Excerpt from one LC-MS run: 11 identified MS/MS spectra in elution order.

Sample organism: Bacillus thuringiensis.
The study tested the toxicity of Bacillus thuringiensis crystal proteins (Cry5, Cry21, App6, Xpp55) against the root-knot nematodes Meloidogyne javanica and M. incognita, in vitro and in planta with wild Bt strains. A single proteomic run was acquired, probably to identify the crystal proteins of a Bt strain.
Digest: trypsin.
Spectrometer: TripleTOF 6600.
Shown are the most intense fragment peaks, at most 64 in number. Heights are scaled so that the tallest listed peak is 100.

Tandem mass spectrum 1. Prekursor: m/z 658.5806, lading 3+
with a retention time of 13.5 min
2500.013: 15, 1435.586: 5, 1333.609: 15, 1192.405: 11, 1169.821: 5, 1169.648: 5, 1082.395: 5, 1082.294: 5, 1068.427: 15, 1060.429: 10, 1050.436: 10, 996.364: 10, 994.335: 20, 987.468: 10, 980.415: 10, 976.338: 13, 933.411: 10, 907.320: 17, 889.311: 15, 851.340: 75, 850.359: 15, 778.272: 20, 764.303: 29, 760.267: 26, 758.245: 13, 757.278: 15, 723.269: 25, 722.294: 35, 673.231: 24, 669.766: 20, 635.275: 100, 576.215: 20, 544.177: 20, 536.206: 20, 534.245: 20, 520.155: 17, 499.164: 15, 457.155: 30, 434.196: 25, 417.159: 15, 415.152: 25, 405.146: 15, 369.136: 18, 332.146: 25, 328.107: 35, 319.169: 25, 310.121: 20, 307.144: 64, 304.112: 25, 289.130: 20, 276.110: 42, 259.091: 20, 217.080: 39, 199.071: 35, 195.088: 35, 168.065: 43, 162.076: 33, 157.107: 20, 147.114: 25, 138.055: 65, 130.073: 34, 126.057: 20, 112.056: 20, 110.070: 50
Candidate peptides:
1) ESEESESESESESNDSGR (almost certain, 99%)
Monoisotopic mass: 1972.7254 Da
Cleavages seen: 9 of 17
Residues whose order the peaks leave open: E1-S2, E3-S7, S13-N14, S16-R18
Matched peaks: y1-H2O = 157.107, b2-H2O = 199.071, b2 = 217.080, int SES = 304.112, y3 = 319.169, b3-H2O = 328.107, y4 = 434.196, b4-H2O = 457.155, b5-H2O = 544.177, y6 = 635.275, b6-H2O = 673.231, b7-H2O = 760.267, y7 = 764.303, b7 = 778.272, y8 = 851.340, b8-H2O = 889.311, b8 = 907.320, b9-H2O = 976.338, b9 = 994.335, b11-H2O = 1192.405

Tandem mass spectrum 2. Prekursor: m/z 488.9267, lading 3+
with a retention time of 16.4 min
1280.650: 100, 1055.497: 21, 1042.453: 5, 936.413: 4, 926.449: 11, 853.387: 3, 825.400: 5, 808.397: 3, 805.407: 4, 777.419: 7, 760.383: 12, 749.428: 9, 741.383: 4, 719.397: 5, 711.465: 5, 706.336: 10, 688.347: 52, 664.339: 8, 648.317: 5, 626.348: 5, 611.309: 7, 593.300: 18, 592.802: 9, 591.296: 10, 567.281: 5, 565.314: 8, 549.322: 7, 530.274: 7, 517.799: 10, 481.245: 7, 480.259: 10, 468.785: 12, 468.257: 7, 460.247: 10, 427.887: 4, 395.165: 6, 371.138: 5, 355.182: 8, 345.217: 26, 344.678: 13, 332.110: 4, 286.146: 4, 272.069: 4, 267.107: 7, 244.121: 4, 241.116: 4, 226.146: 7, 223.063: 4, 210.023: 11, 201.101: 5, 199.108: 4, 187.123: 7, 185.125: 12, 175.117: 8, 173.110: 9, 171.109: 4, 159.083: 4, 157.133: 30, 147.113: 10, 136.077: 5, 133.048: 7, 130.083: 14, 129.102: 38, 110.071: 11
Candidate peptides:
1) ALPKETHPMDGLR (almost certain, 99%)
Monoisotopic mass: 1463.7555 Da
Cleavages seen: 8 of 12
Residues whose order the peaks leave open: A1-L2, P3-K4, D10-L12
Matched peaks: immonium H = 110.071, a2 = 157.133, y1 = 175.117, y6²⁺ = 344.678, y4 = 460.247, y5 = 591.296, int PKETH = 593.300, y6 = 688.347, a7 = 749.428, b7 = 777.419, y7 = 825.400, y8 = 926.449, y9 = 1055.497, y11 = 1280.650

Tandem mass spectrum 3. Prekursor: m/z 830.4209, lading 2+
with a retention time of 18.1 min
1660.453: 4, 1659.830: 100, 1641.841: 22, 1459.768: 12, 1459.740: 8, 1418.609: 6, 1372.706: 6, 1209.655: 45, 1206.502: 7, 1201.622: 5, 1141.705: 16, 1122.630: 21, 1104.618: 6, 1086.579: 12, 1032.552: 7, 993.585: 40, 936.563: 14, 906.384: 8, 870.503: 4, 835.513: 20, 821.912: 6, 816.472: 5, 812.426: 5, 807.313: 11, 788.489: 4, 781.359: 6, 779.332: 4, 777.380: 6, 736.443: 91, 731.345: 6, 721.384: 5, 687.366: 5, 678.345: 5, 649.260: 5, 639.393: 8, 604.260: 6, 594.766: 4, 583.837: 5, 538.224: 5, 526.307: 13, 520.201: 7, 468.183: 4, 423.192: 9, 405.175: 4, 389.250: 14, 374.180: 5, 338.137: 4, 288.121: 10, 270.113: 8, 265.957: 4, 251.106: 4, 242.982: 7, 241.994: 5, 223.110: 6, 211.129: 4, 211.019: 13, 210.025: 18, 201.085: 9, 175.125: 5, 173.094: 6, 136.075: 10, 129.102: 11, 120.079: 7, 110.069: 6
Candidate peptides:
1) AESYSEGTVPLHTLR (almost certain, 99%)
Monoisotopic mass: 1658.8264 Da
Cleavages seen: 11 of 14
Residues whose order the peaks leave open: A1-E2, T13-R15
Matched peaks: immonium H = 110.069, immonium Y = 136.075, a2 = 173.094, b2 = 201.085, b3-H2O = 270.113, b3 = 288.121, int SYS = 338.137, y3 = 389.250, b5-H2O = 520.201, y4 = 526.307, b5 = 538.224, y5 = 639.393, y12-NH3²⁺ = 678.345, y13-H2O²⁺ = 721.384, y6 = 736.443, b8-H2O = 807.313, prec-NH3²⁺ = 821.912, y7 = 835.513, b9-H2O = 906.384, y8 = 936.563, y9 = 993.585, y10-H2O = 1104.618, y10 = 1122.630, y11 = 1209.655, y12 = 1372.706, y13 = 1459.768, prec = 1659.830

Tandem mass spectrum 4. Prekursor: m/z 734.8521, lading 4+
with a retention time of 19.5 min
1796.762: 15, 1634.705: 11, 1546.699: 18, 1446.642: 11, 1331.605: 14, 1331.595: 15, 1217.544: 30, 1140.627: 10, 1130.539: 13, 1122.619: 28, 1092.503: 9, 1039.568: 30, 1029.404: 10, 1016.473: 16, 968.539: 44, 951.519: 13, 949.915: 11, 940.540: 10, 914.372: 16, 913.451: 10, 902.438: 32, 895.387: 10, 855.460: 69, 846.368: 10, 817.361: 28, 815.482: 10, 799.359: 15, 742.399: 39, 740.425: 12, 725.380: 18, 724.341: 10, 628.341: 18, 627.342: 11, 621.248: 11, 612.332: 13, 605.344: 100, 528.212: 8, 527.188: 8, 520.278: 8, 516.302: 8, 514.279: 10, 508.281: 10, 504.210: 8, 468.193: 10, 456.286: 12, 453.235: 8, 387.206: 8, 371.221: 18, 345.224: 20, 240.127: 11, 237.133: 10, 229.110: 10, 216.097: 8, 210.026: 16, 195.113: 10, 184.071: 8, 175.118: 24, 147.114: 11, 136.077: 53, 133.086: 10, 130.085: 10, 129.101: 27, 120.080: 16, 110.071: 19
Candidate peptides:
1) KELQQLDIATYSTNNSNNC(cam)HPYGLR (almost certain, 99%)
Monoisotopic mass: 2935.3883 Da
Cleavages seen: 17 of 24
Residues whose order the peaks leave open: K1-Q5, T13-N14, S16-N17, G23-L24
Matched peaks: immonium H = 110.071, immonium Y = 136.077, y1 = 175.118, int TN = 216.097, y3 = 345.224, y4 = 508.281, y5 = 605.344, b5 = 627.342, y6-NH3 = 725.380, b6 = 740.425, y6 = 742.399, y14²⁺ = 817.361, b7 = 855.460, y7 = 902.438, a8 = 940.540, b8-NH3 = 951.519, b8 = 968.539, y8 = 1016.473, b9 = 1039.568, b10-H2O = 1122.619, b10 = 1140.627, y10 = 1217.544, y11 = 1331.595, y23-NH3²⁺ = 1331.605, y13 = 1546.699, y15 = 1796.762

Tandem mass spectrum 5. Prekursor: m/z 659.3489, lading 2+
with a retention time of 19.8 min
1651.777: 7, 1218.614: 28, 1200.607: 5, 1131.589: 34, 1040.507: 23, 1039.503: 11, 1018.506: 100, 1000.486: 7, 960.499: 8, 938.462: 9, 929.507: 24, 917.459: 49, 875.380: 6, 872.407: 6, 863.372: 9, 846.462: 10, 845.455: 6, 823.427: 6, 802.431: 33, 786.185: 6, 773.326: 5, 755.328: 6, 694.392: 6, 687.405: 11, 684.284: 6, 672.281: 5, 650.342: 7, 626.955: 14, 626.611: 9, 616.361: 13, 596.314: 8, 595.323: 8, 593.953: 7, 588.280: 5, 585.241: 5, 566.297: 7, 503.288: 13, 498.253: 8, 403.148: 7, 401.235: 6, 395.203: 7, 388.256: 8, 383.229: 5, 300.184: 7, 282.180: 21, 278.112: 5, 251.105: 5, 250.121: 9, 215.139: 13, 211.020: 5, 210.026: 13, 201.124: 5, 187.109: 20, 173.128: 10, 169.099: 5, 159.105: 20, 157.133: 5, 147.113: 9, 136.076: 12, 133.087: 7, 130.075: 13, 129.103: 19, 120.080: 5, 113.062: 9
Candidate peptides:
1) VSITDDAIDAAVK (almost certain, 99%)
Monoisotopic mass: 1316.6824 Da
Cleavages seen: 10 of 12
Residues whose order the peaks leave open: A10-V12
Matched peaks: y1-H2O = 129.103, y1 = 147.113, b2-H2O = 169.099, int SI-CO = 173.128, b2 = 187.109, int SI = 201.124, int IT = 215.139, b3-H2O = 282.180, b4-H2O = 383.229, y4 = 388.256, b4 = 401.235, int TDDA = 403.148, b5-H2O = 498.253, y5 = 503.288, y11²⁺ = 566.297, y6 = 616.361, prec-H2O²⁺ = 650.342, y7 = 687.405, y8 = 802.431, y9 = 917.459, y10-H2O = 1000.486, y10 = 1018.506, y11 = 1131.589, y12-H2O = 1200.607, y12 = 1218.614

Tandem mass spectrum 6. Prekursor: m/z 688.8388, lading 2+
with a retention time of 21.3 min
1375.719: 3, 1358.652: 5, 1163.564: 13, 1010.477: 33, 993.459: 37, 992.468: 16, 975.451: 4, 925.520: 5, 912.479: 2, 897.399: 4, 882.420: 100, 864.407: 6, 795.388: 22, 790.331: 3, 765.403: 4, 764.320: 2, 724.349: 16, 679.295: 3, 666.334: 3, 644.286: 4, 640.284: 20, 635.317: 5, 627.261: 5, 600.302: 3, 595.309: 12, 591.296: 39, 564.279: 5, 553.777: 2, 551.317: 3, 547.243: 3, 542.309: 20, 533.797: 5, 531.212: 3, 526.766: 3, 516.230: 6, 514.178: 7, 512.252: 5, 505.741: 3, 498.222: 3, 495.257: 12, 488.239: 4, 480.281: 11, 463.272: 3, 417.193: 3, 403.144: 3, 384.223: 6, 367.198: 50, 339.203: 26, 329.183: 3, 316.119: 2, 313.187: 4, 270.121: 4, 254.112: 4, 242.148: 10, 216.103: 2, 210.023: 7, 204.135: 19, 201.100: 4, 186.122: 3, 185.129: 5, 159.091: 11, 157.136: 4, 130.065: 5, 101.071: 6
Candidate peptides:
1) (pyro)-QAALQSAEDLYGK (almost certain, 99%)
Monoisotopic mass: 1375.6620 Da
Cleavages seen: 9 of 12
Residues whose order the peaks leave open: Q1-A3, G12-K13
Matched peaks: immonium Q = 101.071, int AL = 185.129, y2-H2O = 186.122, y2 = 204.135, int LQ = 242.148, b3 = 254.112, int ALQ = 313.187, int LQS = 329.183, a4 = 339.203, b4 = 367.198, int AALQ = 384.223, int SAED = 403.144, y4 = 480.281, b5 = 495.257, y9²⁺ = 505.741, y10-NH3²⁺ = 553.777, b6-H2O = 564.279, y5 = 595.309, b7-H2O = 635.317, y6 = 724.349, y7 = 795.388, y8-H2O = 864.407, y8 = 882.420, b9 = 897.399, b10-H2O = 992.468, b10-NH3 = 993.459, b10 = 1010.477

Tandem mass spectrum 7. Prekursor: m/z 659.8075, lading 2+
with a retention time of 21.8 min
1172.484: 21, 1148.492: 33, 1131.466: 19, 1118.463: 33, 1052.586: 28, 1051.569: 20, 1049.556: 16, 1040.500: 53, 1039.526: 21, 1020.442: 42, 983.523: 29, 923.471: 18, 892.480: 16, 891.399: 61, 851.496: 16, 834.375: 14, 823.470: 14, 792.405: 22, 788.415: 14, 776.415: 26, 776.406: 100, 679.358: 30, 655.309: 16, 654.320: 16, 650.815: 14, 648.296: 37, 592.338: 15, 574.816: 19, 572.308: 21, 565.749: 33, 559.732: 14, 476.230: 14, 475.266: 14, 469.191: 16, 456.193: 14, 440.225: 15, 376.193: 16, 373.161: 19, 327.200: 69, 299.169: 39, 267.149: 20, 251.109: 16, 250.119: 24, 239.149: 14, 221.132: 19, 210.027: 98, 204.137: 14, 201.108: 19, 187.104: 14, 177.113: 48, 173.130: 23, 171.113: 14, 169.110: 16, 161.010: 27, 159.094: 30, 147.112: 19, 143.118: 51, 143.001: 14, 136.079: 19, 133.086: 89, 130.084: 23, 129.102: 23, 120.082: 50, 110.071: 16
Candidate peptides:
1) GIQEGWEEWGK (almost certain, 99%)
Monoisotopic mass: 1317.5990 Da
Cleavages seen: 7 of 10
Residues whose order the peaks leave open: G1-I2, E7-W9
Matched peaks: y1-H2O = 129.102, y1-NH3 = 130.084, a2 = 143.118, y1 = 147.112, immonium W = 159.094, b2 = 171.113, y2-NH3 = 187.104, y2 = 204.137, b3 = 299.169, y9-H2O²⁺ = 565.749, y5 = 648.296, y6 = 834.375, y7 = 891.399, y8 = 1020.442, y9-NH3 = 1131.466, y9 = 1148.492, b10 = 1172.484

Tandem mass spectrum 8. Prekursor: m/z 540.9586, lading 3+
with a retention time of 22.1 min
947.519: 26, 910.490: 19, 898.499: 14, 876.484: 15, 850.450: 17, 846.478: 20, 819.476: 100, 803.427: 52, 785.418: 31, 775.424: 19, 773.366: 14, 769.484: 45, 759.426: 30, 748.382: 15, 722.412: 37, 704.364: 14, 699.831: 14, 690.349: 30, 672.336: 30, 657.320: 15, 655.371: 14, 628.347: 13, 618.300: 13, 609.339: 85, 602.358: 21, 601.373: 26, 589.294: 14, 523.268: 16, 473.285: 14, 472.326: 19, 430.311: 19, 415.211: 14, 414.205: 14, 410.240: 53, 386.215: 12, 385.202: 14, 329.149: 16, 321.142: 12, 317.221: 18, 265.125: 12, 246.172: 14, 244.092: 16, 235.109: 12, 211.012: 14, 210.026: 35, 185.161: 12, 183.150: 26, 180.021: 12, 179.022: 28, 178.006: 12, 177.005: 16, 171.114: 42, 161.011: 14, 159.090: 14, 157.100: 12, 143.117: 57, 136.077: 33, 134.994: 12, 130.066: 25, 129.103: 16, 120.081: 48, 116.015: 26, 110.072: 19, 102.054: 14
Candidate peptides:
1) AVNELFTSSNQIGLK (almost certain, 99%)
Monoisotopic mass: 1619.8519 Da
Cleavages seen: 8 of 14
Residues whose order the peaks leave open: N3-E4, L5-F6, S9-Q11, G13-K15
Matched peaks: immonium E = 102.054, immonium F = 120.081, y1-H2O = 129.103, a2 = 143.117, b2 = 171.114, y3 = 317.221, b4 = 414.205, y4 = 430.311, y6-NH3 = 655.371, b6-NH3 = 657.320, y7 = 759.426, y14²⁺ = 775.424, y8 = 846.478, y9 = 947.519

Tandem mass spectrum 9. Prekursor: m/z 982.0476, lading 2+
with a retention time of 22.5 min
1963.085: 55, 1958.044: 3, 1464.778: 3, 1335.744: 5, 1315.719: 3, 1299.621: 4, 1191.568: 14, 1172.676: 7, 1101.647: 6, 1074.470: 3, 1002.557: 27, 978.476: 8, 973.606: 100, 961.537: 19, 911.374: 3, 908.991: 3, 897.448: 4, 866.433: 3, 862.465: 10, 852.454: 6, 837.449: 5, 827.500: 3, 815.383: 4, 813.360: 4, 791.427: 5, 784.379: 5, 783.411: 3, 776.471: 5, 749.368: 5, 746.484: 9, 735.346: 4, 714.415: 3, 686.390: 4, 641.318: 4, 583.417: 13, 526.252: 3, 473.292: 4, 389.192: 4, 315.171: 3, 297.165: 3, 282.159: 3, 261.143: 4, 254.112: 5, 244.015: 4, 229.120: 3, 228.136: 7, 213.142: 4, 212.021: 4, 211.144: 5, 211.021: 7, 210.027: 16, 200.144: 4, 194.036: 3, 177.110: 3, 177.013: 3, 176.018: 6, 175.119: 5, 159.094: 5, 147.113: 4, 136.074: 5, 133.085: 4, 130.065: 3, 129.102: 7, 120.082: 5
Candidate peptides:
1) KLKEEYAVPEGVFNVLK (almost certain, 99%)
Monoisotopic mass: 1962.0826 Da
Cleavages seen: 8 of 16
Residues whose order the peaks leave open: K1-E4, P9-E10, G11-V15
Matched peaks: immonium F = 120.082, y1-H2O = 129.102, immonium Y = 136.074, y1 = 147.113, y7 = 776.471, b6 = 791.427, b15²⁺ = 852.454, b7 = 862.465, b16²⁺ = 908.991, b8 = 961.537, y9 = 1002.557, y10 = 1101.647, y11 = 1172.676, y12 = 1335.744, y13 = 1464.778, prec = 1963.085

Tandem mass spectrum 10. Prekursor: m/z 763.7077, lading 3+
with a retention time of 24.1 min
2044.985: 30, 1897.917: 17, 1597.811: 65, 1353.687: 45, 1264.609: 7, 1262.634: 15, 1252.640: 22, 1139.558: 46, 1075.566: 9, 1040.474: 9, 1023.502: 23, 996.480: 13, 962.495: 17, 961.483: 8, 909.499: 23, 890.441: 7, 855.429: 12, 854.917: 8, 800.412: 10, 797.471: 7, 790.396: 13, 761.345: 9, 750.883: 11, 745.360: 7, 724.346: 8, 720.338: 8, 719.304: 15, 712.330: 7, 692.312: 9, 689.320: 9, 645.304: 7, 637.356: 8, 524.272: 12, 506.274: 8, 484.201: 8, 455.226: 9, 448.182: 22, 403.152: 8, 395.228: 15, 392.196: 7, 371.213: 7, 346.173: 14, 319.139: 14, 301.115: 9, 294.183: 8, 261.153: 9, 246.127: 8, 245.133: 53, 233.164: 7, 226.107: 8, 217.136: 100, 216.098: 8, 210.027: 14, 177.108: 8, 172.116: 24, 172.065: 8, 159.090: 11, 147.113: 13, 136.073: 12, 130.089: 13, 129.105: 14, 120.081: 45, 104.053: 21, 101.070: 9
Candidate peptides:
1) MLFGNEPFTLDDGSKIETFK (almost certain, 99%)
Monoisotopic mass: 2288.1035 Da
Cleavages seen: 13 of 19
Residues whose order the peaks leave open: M1-L2, G4-E6, G13-K15
Matched peaks: immonium M = 104.053, immonium F = 120.081, y1 = 147.113, a2 = 217.136, b2 = 245.133, y2 = 294.183, int GNE = 301.115, int FGN = 319.139, b3 = 392.196, y3 = 395.228, int FGNE = 448.182, y4 = 524.272, y5 = 637.356, b6 = 692.312, y13²⁺ = 750.883, y15-H2O²⁺ = 854.917, y8 = 909.499, y10 = 1139.558, y11 = 1252.640, y12 = 1353.687, y14 = 1597.811, y17 = 1897.917, y18 = 2044.985

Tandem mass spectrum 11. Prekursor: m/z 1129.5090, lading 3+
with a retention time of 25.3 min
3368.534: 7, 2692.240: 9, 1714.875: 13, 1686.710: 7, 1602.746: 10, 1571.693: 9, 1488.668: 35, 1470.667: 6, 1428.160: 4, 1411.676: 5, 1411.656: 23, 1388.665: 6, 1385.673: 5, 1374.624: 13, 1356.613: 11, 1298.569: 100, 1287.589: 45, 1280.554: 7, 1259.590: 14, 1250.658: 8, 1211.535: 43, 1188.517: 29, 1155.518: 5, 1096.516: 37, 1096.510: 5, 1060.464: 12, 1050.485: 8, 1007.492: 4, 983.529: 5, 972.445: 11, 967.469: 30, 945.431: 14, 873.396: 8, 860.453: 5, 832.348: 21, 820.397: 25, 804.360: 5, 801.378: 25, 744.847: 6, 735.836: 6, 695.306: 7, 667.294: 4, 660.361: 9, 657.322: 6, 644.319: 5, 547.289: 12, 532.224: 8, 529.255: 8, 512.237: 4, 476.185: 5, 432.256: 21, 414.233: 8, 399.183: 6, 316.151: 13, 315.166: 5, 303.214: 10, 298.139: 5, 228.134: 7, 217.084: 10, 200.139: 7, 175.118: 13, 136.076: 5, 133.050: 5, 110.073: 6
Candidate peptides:
1) TDVTDYHIDQVSNLVDC(cam)LSDEFC(cam)LDEKR (almost certain, 99%)
Monoisotopic mass: 3385.5079 Da
Cleavages seen: 25 of 27
Residues whose order the peaks leave open: T1-D2, T4-D5
Matched peaks: immonium H = 110.073, immonium Y = 136.076, y1 = 175.118, int QV-CO = 200.139, b2 = 217.084, int QV = 228.134, b3-H2O = 298.139, y2 = 303.214, int QVS = 315.166, b3 = 316.151, b4-H2O = 399.183, int VSNL = 414.233, y3 = 432.256, int DC(cam)LS = 476.185, b5 = 532.224, y4 = 547.289, y5 = 660.361, b13-H2O²⁺ = 735.836, b13²⁺ = 744.847, b14²⁺ = 801.378, y6 = 820.397, b7 = 832.348, b8 = 945.431, y7 = 967.469, y17²⁺ = 1050.485, b9 = 1060.464, y8 = 1096.510, y19-NH3²⁺ = 1155.518, b10 = 1188.517, y9 = 1211.535, a11 = 1259.590, y10-H2O = 1280.554, b11 = 1287.589, y10 = 1298.569, b12-H2O = 1356.613, b12 = 1374.624, y11 = 1411.656, y23²⁺ = 1428.160, b13-H2O = 1470.667, b13 = 1488.668, y12 = 1571.693, y13 = 1686.710, y22 = 2692.240